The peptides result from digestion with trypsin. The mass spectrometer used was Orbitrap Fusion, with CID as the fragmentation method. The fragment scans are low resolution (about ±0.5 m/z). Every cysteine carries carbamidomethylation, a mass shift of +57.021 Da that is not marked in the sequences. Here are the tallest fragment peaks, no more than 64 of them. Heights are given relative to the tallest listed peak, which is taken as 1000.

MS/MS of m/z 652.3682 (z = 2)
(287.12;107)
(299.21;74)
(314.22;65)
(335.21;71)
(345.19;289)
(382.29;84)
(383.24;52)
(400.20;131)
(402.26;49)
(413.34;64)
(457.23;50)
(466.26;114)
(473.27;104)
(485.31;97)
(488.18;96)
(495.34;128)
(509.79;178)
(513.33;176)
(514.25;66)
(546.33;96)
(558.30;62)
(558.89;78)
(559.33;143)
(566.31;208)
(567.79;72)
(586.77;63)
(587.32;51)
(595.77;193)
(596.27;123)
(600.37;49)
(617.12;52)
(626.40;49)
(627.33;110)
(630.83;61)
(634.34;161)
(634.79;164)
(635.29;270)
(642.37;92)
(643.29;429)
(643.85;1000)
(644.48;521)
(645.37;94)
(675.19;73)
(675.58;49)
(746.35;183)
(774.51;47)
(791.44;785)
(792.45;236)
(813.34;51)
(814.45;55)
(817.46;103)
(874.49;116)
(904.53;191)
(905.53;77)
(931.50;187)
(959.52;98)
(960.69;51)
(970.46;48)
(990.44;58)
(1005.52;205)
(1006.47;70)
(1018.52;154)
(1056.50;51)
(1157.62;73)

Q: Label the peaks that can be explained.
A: 299.21 b3, 345.19 y3, 382.29 b4-H2O, 400.20 b4, 473.27 y4, 485.31 a5, 495.34 b5-H2O, 513.33 b5, 514.25 b5 13C, 587.32 y5, 595.77 y11^2, 626.40 y6-H2O, 627.33 y6-NH3, 642.37 b6-H2O, 643.85 p-H2O^2, 644.48 y6, 645.37 y6 13C, 774.51 y7-NH3, 791.44 y7, 792.45 y7 13C, 813.34 b8-H2O, 814.45 b8-NH3, 904.53 y8, 905.53 y8 13C, 931.50 a9, 959.52 b9, 960.69 b9 13C, 1005.52 y9, 1006.47 y9 13C, 1056.50 b10, 1157.62 b11

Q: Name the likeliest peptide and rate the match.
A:
  IGQTLFGNKPTK 0.99

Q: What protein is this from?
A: Uncharacterized protein (AB1Y20_017742, A0AB34JML9), residues 290 to 301.

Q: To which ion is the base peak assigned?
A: What appears at m/z 643.85 is p-H2O^2, namely the whole peptide after loss of water.

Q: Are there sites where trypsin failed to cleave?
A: Zero.